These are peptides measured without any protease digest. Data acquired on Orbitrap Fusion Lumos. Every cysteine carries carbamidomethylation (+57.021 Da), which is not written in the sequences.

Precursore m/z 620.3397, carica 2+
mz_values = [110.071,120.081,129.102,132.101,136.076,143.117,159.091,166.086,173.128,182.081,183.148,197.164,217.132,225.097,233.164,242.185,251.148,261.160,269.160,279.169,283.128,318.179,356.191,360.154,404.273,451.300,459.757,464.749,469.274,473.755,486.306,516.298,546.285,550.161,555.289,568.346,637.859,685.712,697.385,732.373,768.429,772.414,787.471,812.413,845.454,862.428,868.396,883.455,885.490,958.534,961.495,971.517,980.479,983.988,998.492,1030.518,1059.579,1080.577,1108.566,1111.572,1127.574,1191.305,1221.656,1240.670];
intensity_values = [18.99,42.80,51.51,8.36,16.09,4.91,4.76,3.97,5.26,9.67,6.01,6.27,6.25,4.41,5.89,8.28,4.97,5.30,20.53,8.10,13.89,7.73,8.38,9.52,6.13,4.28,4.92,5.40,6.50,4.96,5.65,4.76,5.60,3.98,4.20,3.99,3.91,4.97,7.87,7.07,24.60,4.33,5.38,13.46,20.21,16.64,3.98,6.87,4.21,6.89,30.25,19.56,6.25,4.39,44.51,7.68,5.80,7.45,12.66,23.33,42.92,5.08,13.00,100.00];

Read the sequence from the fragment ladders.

Precursor: m/z 620.3397; charge: 2+; neutral mass: 1238.665 Da.

y series | from C-terminus | start H2O + H+ (19.018):
y1 132.101: +113.083 = L/I
y2 269.160: +137.059 = H
y3 356.191: +87.031 = S
y4 469.274: +113.083 = L/I
y5 568.346: +99.072 = V
y6 697.385: +129.039 = E
y7 812.413: +115.028 = D
y8 998.492: +186.079 = W
y9 1111.572: +113.080 = L/I
Gap from the last y ion to MH+: 128.10 = K

Series: b; read from: N-terminus; start: a proton (1.007):
b2 242.185: +241.178 = possibly K + L/I
b? 971.517: +729.332 = a stretch of undetermined residues
b? 1108.566: +137.049 = H
What is left from the last b ion to MH+ less water: 113.10 = L/I

Matched to KLWDEVLSHL, 1238.666 Da calc. Caveat: nothing in these steps tells L from I.

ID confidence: 0.99
Fragment ions:
132.101,y1 +L
269.160,y2 +H
356.191,y3 +S
469.274,y4 +L
568.346,y5 +V
697.385,y6 +E
812.413,y7 +D
998.492,y8 +W
1111.572,y9 +L
242.185,b2 +KL
971.517,b8
1108.566,b9 +H
251.148,y2-H2O
980.479,y8-H2O
1080.577,a9
110.071,H immonium
159.091,W immonium